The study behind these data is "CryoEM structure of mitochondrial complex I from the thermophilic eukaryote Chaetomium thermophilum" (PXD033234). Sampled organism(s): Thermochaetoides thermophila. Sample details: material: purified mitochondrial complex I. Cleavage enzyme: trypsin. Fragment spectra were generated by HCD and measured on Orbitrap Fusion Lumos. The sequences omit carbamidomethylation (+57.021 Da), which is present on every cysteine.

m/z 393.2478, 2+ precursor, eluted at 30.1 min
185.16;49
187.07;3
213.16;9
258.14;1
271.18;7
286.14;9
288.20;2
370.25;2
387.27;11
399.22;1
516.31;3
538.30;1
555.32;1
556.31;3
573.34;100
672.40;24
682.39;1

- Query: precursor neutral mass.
  784.481 Da, which is the difference m/z − 1.00728 multiplied by 2.

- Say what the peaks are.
  288.20 y2
387.27 y3
516.31 y4
573.34 y5
672.40 y6
213.16 b2
399.22 b4
271.18 y2-NH3
370.25 y3-NH3
555.32 y5-H2O
556.31 y5-NH3
185.16 a2
187.07 internal GE
286.14 internal VGE

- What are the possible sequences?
    LVGEVIR, 99%

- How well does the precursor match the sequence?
  m/z (calc) = 393.2476; error = +0.5 ppm.

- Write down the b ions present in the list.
  b2 and b4.

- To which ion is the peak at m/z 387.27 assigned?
  Peak m/z 387.27 -> y3: the last 3 residues (VIR), charge 1+.

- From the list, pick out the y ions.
  y2, y3, y4, y5 and y6.